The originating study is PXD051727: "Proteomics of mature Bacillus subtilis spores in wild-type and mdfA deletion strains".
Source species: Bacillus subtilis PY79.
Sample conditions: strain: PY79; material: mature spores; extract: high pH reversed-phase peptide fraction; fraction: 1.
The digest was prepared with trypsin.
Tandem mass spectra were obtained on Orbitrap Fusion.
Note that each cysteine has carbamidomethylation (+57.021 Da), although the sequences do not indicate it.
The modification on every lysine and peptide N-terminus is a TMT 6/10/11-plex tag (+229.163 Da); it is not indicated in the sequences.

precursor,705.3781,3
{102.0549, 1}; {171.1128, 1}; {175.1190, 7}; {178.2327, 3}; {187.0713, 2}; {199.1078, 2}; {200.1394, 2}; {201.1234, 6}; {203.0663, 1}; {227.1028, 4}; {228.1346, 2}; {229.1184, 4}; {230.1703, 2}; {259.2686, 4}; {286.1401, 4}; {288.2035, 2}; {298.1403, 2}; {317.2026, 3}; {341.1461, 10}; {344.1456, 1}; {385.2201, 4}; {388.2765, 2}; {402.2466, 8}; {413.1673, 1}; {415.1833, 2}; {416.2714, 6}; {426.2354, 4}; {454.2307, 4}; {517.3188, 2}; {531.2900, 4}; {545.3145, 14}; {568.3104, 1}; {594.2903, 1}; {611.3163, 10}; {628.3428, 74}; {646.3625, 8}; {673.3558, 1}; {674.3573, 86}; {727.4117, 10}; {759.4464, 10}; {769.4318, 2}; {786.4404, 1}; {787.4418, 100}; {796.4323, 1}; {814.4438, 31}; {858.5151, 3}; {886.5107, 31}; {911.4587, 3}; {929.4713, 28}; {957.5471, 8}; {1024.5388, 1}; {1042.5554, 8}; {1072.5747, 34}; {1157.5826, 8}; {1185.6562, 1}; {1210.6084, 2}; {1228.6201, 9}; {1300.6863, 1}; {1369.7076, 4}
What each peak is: b5 = 787.4418, b4 = 674.3573, y5 = 628.3428, b8 = 1072.5747, b6 = 886.5107, y7 = 814.4438, y8 = 929.4713, b3 = 545.3145, a5 = 759.4464, internal PEN = 341.1461, y5-NH3 = 611.3163, y6 = 727.4117, y11 = 1228.6201, y9 = 1042.5554, b7 = 957.5471, y10 = 1157.5826, a4 = 646.3625, y3 = 402.2466, y1 = 175.1190, b2 = 416.2714, internal VE-CO = 201.1234, internal VE = 229.1184, internal VAD = 286.1401, y4 = 531.2900, internal PENI = 454.2307, b11-H2O = 1369.7076, y3-NH3 = 385.2201, internal PE = 227.1028, y8-H2O = 911.4587, a6 = 858.5151, b1 = 317.2026, b5-H2O = 769.4318, y2 = 288.2035, internal NI-CO = 200.1394, internal ADLD = 415.1833, y11-H2O = 1210.6084, a2 = 388.2765, a3 = 517.3188, internal AD = 187.0713, internal NI = 228.1346, internal PE-CO = 199.1078, intact tag = 230.1703, internal DLD = 344.1456, internal VA = 171.1128, b9 = 1185.6562, b10 = 1300.6863, internal DS = 203.0663, y9-H2O = 1024.5388, E immonium = 102.0549, y7-H2O = 796.4323
Best hit: SVEELVADLDSVPENIR
Estimated probability: 99%
Modifications: only the fixed ones; Elemental formula: C88[13C]4H153N22[15N]O33; Calculated monoisotopic mass: 2113.1106 Da; Explained intensity: 97%; Bond coverage: 16 of 16; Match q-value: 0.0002; Source protein: Superoxide dismutase [Mn] (sodA, P54375); Neutral mass: 2113.112 Da; Order taken from the database: none